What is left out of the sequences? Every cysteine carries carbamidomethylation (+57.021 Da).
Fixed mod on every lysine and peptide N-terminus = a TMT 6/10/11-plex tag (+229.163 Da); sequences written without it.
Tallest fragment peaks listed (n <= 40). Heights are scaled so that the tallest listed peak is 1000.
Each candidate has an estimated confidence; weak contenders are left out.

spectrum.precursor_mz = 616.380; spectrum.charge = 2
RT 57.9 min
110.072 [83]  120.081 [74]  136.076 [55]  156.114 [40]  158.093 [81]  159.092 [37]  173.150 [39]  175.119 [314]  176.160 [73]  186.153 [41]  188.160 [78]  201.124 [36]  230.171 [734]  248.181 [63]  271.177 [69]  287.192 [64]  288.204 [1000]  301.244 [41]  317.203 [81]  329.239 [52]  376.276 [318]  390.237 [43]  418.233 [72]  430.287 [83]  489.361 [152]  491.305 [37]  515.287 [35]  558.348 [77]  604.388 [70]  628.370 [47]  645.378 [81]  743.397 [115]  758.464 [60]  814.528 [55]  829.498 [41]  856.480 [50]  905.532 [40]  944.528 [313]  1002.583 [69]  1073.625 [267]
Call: PGMLDLK (prob. 0.70); alternatively GMPLLDK (prob. 0.10)
Neutral mass: 1230.745 Da
Labelled peaks under the best match:
- whole tag, 230.171
- y1, 376.276
- y2, 489.361
- b3, 515.287
- y3, 604.388
- b4, 628.370
- b5, 743.397
- b6, 856.480
- y6, 905.532

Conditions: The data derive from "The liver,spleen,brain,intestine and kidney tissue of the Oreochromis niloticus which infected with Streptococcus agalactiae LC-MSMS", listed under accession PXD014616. The sample was taken from Oreochromis niloticus niloticus. Experimental condition: fraction: 5. The sample was digested using trypsin. Setup: Q Exactive, HCD.